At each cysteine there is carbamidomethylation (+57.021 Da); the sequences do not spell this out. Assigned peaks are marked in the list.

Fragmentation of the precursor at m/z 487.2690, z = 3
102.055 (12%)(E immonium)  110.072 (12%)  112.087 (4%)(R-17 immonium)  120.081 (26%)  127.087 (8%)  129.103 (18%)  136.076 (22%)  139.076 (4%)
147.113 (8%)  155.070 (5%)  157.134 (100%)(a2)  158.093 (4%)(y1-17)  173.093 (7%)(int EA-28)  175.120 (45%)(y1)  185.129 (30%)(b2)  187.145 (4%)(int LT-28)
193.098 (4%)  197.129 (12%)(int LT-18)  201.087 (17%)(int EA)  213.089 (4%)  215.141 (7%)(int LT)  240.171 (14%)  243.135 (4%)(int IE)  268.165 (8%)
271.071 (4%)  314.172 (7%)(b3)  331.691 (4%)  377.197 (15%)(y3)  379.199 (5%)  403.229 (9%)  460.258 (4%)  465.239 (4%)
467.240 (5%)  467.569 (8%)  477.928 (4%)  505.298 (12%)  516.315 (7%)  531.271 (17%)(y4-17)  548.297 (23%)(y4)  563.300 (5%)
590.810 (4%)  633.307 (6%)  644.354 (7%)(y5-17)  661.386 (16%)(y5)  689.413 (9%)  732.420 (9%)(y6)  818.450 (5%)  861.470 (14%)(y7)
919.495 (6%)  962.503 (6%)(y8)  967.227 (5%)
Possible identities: {"AIEALTEAIK[+43.0058]MAR": "90%"}
Mods: carbamylation on K10
Precursor mass error: -0.9 ppm
Explained intensity: 60%
Backbone bonds with an ion: 9 of 12
Neutral mass: 1458.785 Da
Residues whose order the peaks leave open: A1-I2, A4-L5, M11-A12

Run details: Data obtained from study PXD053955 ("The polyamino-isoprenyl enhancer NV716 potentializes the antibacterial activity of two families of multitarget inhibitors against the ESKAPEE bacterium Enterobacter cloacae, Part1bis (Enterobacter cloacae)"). Sampled organism(s): Enterobacter cloacae. The sample: strain: ATCC 23355; material: cell lysate; extract: streptavidin enrichment of click-labelled proteins. The proteins underwent trypsin digestion. Instrument = Q Exactive Plus. Note that fragments of known charge are reported as if singly charged.